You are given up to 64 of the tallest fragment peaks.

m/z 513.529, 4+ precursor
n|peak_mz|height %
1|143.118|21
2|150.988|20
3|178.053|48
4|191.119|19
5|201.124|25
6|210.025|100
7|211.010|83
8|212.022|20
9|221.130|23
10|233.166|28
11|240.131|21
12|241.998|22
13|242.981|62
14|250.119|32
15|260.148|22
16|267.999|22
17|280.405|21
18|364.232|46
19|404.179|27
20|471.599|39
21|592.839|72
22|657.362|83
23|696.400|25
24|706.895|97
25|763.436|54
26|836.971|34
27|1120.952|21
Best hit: NYTFIVEKDVDLVSRPR
Posterior probability: 90%
Modifications: none
Monoisotopic mass: 2050.0847 Da
Bonds covered: 6 of 16
Observed mass: 2050.087 Da
Stretches of unproven order: N1-T3, K8-D11, L12-R17
Interpreted peaks: 250.119: a2; 364.232: y6^2; 471.599: y12^3; 592.839: y10^2; 657.362: y11^2; 706.895: y12^2; 763.436: y13^2; 836.971: y14^2

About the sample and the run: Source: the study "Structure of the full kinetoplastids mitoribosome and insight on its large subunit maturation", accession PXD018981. The study covers Leishmania tarentolae and Trypanosoma cruzi cruzi. Protein digestion was performed with trypsin. Source instrument: Q Exactive.